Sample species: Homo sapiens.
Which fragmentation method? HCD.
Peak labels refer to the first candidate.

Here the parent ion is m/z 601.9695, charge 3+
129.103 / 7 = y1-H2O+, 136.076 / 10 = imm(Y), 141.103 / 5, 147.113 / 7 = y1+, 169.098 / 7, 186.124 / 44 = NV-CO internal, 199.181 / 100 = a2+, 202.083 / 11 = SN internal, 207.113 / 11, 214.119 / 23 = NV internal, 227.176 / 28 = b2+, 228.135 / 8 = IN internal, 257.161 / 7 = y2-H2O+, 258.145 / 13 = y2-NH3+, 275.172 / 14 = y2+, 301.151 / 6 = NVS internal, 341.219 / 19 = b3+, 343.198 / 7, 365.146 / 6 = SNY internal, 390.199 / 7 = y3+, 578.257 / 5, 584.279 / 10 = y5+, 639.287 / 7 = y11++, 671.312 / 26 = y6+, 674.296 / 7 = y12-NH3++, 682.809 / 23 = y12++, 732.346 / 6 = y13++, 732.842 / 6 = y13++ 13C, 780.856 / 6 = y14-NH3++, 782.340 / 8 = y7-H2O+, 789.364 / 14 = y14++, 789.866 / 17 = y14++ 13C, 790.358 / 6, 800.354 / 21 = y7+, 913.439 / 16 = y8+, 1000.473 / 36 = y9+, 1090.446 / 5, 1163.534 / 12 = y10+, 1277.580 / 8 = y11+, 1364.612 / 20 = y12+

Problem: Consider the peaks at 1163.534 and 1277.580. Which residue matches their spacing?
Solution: With a residue mass of 114.043, asparagine (N) matches the gap of 114.046.

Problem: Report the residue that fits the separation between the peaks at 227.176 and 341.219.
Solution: The gap is 114.043, which matches asparagine (N), residue mass 114.043.

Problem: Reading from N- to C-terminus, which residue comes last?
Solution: The residue is lysine (K).

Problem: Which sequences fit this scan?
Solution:
#1 LINVSNYSLESGHDQK (prob. 99%)

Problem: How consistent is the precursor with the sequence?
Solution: The calculated m/z comes out at 601.9672, for an error of +3.8 ppm.

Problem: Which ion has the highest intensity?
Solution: Identity of m/z 199.181: a2+ - the first 2 residues (LI), charge 1+, minus CO.